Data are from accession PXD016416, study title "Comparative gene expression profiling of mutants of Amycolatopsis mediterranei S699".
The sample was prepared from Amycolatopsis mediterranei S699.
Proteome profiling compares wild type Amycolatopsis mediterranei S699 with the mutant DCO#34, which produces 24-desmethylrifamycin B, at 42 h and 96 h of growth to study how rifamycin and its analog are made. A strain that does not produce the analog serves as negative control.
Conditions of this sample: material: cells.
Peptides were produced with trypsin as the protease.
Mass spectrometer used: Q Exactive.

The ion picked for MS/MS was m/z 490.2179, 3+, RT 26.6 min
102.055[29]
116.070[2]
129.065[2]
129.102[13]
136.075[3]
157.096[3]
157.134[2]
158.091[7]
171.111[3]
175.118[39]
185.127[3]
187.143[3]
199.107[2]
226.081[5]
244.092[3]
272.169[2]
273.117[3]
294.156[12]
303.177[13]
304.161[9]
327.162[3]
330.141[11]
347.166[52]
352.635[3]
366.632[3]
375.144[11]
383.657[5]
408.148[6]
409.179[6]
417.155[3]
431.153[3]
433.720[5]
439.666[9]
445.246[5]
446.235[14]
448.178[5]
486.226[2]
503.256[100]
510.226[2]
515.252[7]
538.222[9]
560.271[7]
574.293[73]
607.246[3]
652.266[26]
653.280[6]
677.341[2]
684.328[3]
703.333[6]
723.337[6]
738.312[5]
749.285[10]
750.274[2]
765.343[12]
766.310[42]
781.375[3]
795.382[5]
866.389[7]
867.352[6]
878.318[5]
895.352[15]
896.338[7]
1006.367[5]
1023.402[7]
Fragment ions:
imm. E: 102.055
AG internal: 129.065
a1: 129.102
b1: 157.096
y1-NH3: 158.091
y1: 175.118
EN-H2O internal: 226.081
EN internal: 244.092
y2-NH3: 273.117
b2: 294.156
y3-NH3: 330.141
y3: 347.166
b6-NH3^2+: 375.144
b6^2+: 383.657
b3: 409.179
b7-NH3^2+: 439.666
y4: 446.235
b7^2+: 448.178
y5-NH3: 486.226
y5: 503.256
a4: 510.226
b4: 538.222
y6: 574.293
b5: 652.266
y7: 703.333
a6: 738.312
b6-NH3: 749.285
b6: 766.310
a7: 867.352
b7-NH3: 878.318
b7: 895.352
b9: 1023.402
Assignment: (+57.02)-VHDENNEAGVGDR
Assignment confidence: 0.75
Alternatives: VH(+57.02)DENNEAGVGDR, probability 0.10
The fragments leave the site open.
From protein: Small ribosomal subunit protein uS17 (rpsQ, A0A9R0U646); Protein's organism: Amycolatopsis mediterranei